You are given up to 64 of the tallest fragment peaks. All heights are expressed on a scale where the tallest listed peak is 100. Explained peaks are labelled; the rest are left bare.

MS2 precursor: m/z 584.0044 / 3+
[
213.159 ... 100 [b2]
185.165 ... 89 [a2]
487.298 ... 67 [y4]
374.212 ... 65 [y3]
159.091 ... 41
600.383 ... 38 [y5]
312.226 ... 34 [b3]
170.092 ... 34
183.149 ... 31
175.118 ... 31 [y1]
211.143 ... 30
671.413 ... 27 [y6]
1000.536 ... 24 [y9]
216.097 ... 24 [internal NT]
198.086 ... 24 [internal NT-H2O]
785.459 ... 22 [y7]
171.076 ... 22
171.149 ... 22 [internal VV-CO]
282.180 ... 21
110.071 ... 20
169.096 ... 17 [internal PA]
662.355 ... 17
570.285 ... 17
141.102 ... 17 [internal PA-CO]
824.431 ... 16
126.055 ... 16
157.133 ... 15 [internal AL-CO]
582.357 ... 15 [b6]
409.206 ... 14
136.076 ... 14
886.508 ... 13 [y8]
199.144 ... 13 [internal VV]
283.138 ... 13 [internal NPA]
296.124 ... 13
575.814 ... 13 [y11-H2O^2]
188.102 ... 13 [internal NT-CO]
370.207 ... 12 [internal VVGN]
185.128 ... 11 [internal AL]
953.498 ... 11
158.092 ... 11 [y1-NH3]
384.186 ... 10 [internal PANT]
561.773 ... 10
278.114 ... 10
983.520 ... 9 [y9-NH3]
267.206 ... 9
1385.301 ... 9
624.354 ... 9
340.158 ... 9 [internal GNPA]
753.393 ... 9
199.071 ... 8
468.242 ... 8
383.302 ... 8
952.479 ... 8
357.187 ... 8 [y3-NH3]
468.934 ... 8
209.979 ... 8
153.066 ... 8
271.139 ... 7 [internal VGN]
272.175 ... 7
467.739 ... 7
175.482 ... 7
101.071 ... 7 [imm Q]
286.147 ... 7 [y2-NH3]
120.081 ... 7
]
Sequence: VLVVGNPANTNALIAQR
Assignment confidence: 99%
Mods: none
Monoisotopic mass: 1748.9897 Da
Precursor error: +0.9 ppm
Explained intensity: 63%

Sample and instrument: Digestion enzyme: trypsin. The mass spectrometer used was Q Exactive, with HCD as the fragmentation method.